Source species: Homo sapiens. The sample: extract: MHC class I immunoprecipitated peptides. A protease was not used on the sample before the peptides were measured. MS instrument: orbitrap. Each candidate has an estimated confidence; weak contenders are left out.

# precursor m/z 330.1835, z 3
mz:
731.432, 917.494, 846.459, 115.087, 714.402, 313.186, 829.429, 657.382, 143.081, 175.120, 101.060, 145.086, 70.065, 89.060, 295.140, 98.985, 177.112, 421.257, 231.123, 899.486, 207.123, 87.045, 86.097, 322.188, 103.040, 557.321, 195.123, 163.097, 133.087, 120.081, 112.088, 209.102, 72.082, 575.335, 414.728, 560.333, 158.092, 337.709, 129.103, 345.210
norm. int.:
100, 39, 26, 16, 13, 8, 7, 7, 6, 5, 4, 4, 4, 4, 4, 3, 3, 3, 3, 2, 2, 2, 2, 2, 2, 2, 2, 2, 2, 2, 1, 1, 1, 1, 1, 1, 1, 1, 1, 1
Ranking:
1) AADGPRVFR [very strong]
Theoretical neutral mass: 987.5250 Da; Precursor error: +3.7 ppm; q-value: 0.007; Protein: Phenylalanine--tRNA ligase alpha subunit (FARSA, Q9Y285); Precursor neutral mass: 987.529 Da; Stretches of unproven order: P5-R6
Matched peaks: 731.432 -> y6, 917.494 -> y8, 846.459 -> y7, 115.087 -> a2, 714.402 -> y6-NH3, 829.429 -> y7-NH3, 657.382 -> y5-NH3, 143.081 -> b2, 175.120 -> y1, 70.065 -> imm. P, 421.257 -> y3, 899.486 -> y8-H2O, 322.188 -> y2, 120.081 -> imm. F, 112.088 -> imm. R-NH3, 72.082 -> imm. V, 414.728 -> y7-H2O²⁺, 560.333 -> y4-NH3, 158.092 -> y1-NH3, 337.709 -> y5²⁺